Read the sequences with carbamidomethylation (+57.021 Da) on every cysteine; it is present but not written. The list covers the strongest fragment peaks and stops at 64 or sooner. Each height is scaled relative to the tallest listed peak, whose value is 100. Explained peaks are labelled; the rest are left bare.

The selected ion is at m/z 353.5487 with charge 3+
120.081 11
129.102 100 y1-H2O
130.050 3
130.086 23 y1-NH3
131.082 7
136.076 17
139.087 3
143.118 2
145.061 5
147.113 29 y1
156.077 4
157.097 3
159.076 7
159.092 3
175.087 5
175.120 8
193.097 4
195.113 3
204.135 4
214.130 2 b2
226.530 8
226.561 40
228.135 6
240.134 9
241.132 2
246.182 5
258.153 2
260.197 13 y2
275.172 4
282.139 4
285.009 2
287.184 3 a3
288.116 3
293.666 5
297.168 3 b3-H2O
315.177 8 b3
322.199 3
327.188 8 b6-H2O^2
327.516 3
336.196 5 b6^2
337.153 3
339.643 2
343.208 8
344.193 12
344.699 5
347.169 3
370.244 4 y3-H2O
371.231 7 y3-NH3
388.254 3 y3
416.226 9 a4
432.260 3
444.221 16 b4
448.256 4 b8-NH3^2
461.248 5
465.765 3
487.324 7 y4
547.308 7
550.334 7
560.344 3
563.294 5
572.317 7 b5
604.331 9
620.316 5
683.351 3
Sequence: RGTEKVQLK [very high]
PTMs: none
Formula: C45H83N15O14
Calculated mass: 1057.6244 Da
Precursor error: -0.1 ppm
Protein match: Beta sliding clamp (Ferpe_1608, H9UDS4)
Residues whose order the peaks leave open: R1-G2

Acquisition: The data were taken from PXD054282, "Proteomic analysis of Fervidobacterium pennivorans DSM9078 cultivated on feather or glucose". The sample was taken from Fervidobacterium pennivorans DSM 9078. Conditions of this sample: strain: DSM 9078; genome: CP003260. Proteins were proteolysed with trypsin. The mass spectrometer used for acquisition was Orbitrap Exploris 480.